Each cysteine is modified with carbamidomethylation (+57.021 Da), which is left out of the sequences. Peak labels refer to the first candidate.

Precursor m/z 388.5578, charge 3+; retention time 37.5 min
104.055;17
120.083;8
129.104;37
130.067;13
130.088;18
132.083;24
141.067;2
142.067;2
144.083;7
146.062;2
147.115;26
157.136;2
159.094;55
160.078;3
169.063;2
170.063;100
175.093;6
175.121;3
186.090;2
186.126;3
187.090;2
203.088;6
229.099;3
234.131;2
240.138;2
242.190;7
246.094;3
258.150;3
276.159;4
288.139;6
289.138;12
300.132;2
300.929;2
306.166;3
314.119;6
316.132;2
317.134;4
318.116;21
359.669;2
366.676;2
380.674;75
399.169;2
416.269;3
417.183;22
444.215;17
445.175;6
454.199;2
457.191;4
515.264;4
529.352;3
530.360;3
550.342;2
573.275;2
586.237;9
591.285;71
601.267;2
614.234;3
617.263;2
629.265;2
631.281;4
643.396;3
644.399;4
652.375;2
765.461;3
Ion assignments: 147.115 -> y1 +K; 652.375 -> y5; 765.461 -> y6 +L; 186.090 -> b2 +AN; 300.132 -> b3 +N; 129.104 -> y1-H2O; 130.088 -> y1-NH3; 169.063 -> b2-NH3
ID: ANNVLDKYVK (very likely, 90%)
Mods: none
Molecular formula: C52H86N14O16
Monoisotopic mass: 1162.6346 Da
Precursor mass error: +14.5 ppm
Matched intensity: 14%
Bonds covered: 5 of 9
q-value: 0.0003
Order not fixed by the main ion series: A1-N2, D6-V9

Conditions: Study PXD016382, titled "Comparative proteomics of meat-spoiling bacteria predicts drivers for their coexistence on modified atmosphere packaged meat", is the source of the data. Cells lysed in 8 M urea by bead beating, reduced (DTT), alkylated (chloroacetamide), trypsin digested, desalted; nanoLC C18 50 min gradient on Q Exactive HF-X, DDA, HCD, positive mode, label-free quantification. Conditions of this sample: material: bacterial cells; medium: meat simulation medium; time: exponential growth phase. The protease here was trypsin. Mass spectrometer Q Exactive HF-X, fragmentation HCD.